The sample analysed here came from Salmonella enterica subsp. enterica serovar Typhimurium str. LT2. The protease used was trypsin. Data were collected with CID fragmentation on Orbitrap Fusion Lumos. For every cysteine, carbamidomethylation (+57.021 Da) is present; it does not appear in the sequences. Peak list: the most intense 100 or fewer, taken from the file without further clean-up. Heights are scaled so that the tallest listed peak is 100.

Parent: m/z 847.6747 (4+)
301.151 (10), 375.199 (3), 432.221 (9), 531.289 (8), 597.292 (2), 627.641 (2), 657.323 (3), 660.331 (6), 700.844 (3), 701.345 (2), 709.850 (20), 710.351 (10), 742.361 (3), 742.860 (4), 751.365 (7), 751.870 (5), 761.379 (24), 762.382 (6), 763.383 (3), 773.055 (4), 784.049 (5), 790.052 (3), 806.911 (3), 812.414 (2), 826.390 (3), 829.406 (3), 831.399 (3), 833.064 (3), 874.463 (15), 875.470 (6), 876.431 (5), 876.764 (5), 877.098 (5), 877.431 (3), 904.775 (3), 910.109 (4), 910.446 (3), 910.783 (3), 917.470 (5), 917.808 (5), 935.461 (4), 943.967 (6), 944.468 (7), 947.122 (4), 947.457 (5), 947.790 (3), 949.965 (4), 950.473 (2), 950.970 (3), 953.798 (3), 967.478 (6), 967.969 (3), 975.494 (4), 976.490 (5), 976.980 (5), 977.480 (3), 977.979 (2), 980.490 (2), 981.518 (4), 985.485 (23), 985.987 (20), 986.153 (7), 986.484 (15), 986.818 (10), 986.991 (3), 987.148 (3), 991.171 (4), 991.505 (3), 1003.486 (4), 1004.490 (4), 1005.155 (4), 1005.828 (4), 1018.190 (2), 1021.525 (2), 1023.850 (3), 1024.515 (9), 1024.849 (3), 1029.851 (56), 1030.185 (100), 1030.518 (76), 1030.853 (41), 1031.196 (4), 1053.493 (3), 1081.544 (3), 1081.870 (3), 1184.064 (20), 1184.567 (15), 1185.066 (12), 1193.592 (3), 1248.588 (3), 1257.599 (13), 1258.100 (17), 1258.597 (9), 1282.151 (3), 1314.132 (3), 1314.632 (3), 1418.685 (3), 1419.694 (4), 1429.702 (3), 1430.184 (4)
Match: GSDKPVSFNAPAASTAPQTAAPAGDGFLTEVGEAR (confidence 90%)
Mods: none; Calculated mass: 3386.6379 Da; Precursor mass error: +9.4 ppm; Share of listed intensity explained: 42%; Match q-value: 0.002; Neutral mass: 3386.670 Da; Residues the ladder does not order: G1-A10, P11-A16, P17-A20, P22-G24, D25-G26, E33-R35
What each peak is: 761.379 y7; 985.485 b21^2; 709.850 y14^2; 1184.064 b26^2; 985.987 b21^2 isotope; 1258.100 b27^2 isotope; 986.484 b21^2 2nd isotope; 1184.567 b26^2 isotope; 874.463 y8; 1257.599 b27^2; 1185.066 b26^2 2nd isotope; 710.351 y14^2 isotope; 301.151 internal QTA; 432.221 y4; 1258.597 b27^2 2nd isotope; 531.289 y5; 751.365 b16^2; 944.468 y19^2 isotope; 875.470 y8 isotope; 762.382 y7 isotope; 660.331 y6; 943.967 y19^2; 751.870 b16^2 isotope; 935.461 y19-NH3^2; 1419.694 y14 isotope; 1003.486 b10; 742.860 b16-NH3^2; 949.965 b20^2; 1004.490 b10 isotope; 975.494 a10; 1418.685 y14; 1248.588 b27-H2O^2; 1314.632 b28^2 isotope; 700.844 y14-H2O^2; 375.199 y3; 1314.132 b28^2; 986.991 b21^2 3rd isotope; 763.383 y7 2nd isotope; 742.361 b16-H2O^2; 950.970 b20^2 2nd isotope; 950.473 b20^2 isotope; 701.345 y14-H2O^2 isotope; 1021.525 y9; 597.292 y11^2